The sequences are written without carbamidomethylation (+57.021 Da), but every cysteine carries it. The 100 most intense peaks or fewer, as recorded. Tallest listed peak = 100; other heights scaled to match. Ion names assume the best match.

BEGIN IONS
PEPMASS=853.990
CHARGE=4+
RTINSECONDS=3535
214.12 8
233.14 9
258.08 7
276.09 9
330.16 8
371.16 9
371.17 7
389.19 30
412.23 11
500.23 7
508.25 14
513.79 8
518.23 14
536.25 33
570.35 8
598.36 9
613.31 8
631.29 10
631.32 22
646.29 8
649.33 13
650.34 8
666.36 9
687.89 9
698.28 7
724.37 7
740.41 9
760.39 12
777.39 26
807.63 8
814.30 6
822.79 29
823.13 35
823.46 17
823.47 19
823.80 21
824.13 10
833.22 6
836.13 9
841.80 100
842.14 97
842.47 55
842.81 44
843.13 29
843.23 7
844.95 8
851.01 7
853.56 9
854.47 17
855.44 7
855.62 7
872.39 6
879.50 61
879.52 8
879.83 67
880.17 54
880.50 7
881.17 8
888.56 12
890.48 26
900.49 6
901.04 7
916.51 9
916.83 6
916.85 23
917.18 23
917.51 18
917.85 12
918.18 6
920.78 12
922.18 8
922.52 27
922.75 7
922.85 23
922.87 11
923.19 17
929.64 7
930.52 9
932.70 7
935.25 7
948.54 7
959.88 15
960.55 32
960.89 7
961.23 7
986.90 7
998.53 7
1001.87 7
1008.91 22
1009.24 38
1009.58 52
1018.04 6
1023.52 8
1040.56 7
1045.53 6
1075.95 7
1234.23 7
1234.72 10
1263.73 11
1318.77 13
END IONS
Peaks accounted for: 888.56 y8, 598.36 y11++ +GLH, 851.01 y16++, 823.13 y23+++, 1318.77 y25++ +IG, 879.83 y25+++, 922.52 y26+++ +Q, 276.09 b3 +STS, 389.19 b4 +L, 536.25 b5 +F, 649.33 b6 +L, 777.39 b7 +Q, 890.48 b8 +I, 961.23 b18++, 258.08 b3-H2O, 371.16 b4-H2O, 518.23 b5-H2O, 631.32 b6-H2O, 760.39 b7-NH3, 872.39 b8-H2O, 930.52 b9-NH3, 508.25 a5, 842.14 y24+++ or y16-H2O++
Match: STSLFLQIGPGDFLVHHAIALGLHTTTLILVK - near certain, 99%
Mods: none
Monoisotopic mass: 3411.9282 Da
Bond coverage: 11 of 31
Protein: Photosystem I P700 chlorophyll a apoprotein A2 (psaB, P19431)
Protein positions: 505-536
Observed mass: 3411.931 Da
Residues the ladder does not order: S1-S3, P10-H16, H17-A18, I19-L21, G22-H24, T25-K32

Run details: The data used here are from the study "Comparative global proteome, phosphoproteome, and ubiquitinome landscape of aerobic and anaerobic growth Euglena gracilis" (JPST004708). Sample source (organism): Euglena gracilis. Recorded for this sample: strain: NIES-48; material: cells; treatment: aerobic; medium: nitrogen-free modified Cramer-Myers medium pH 3.5; extract: K-epsilon-GG ubiquitin remnant peptide enrichment; method: timsTOF HT, 60 min gradient, DDA. Protease used: trypsin. Fragment masses are of low resolution, good to about 0.5 m/z.